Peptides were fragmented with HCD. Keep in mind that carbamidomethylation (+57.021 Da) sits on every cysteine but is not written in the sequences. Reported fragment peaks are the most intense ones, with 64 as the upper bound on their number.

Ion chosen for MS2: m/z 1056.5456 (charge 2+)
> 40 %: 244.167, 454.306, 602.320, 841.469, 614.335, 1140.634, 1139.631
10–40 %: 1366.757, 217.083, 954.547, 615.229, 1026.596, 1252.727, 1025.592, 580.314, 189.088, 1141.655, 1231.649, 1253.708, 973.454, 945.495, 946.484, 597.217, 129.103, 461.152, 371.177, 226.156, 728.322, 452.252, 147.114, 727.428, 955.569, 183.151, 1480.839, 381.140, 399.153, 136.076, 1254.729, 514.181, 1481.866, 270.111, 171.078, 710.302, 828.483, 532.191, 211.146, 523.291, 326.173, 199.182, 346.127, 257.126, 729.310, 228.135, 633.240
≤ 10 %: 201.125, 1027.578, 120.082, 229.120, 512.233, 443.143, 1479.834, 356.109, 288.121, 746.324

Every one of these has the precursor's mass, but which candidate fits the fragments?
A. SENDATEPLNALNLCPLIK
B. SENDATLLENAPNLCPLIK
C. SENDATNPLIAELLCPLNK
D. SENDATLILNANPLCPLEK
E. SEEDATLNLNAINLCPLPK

Choice E (SEEDATLNLNAINLCPLPK). b and y ions matched: 2 for A, 6 for B, 2 for C, 2 for D and 19 for E.

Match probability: 0.99
Marked peaks: y2 244.167, y4 454.306, y7 841.469, y5 614.335, y10 isotope 1140.634, y10 1139.631, y12 1366.757, b2 217.083, y8 954.547, b6-H2O 615.229, y9 isotope 1026.596, y11 1252.727, y9 1025.592, a2 189.088, b9 973.454, y1-H2O 129.103, b4 461.152, internal LCP 371.177, y2-H2O 226.156, b7-H2O 728.322, y1 147.114, y6 727.428, internal PL-CO 183.151, y13 isotope 1480.839, b5-H2O 514.181, internal DAT-H2O 270.111, b5 532.191, internal PL 211.146, b3 346.127, internal LN 228.135, b6 633.240, b4-H2O 443.143, y13 1479.834, internal DAT 288.121, b7 746.324